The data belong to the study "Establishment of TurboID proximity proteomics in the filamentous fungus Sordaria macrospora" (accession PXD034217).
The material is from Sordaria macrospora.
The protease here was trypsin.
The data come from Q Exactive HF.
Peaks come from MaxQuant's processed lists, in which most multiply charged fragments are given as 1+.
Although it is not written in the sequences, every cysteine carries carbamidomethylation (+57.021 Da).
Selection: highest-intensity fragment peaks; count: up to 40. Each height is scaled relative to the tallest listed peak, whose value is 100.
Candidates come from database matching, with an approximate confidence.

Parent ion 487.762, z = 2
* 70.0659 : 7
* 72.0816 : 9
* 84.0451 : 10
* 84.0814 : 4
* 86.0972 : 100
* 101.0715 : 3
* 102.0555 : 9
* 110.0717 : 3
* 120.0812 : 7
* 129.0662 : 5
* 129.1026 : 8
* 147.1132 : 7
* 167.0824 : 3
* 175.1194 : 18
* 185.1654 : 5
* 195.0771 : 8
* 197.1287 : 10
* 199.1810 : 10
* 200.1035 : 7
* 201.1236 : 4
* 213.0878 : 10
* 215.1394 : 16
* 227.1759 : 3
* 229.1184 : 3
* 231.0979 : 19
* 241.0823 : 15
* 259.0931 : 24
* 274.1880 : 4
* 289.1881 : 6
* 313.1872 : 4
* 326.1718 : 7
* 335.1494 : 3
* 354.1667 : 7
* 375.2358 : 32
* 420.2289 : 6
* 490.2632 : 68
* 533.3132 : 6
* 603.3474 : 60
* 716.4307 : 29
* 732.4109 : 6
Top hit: EEIIDTVR
ID confidence: 0.99
Close rivals: none
Calculated mass: 973.5080 Da | Intensity explained: 75% | Backbone bonds with an ion: 6 of 7 | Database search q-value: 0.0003 | Source protein: AMP-activated protein kinase glycogen-binding domain-containing protein (SMACR_07073, A0A8S8ZLW7) | Taxon: Sordaria macrospora
Fragment assignments:
72.0816 Imm-V
84.0451 Imm-E-H2O
86.0972 Imm-L/I
102.0555 a_1
175.1194 y_1
199.1810 int. II-CO
201.1236 int. TV
227.1759 int. II
229.1184 int. ID
231.0979 a_2
241.0823 b_2-H2O
259.0931 b_2
274.1880 y_2
354.1667 b_3-H2O
375.2358 y_3
490.2632 y_4
603.3474 y_5
716.4307 y_6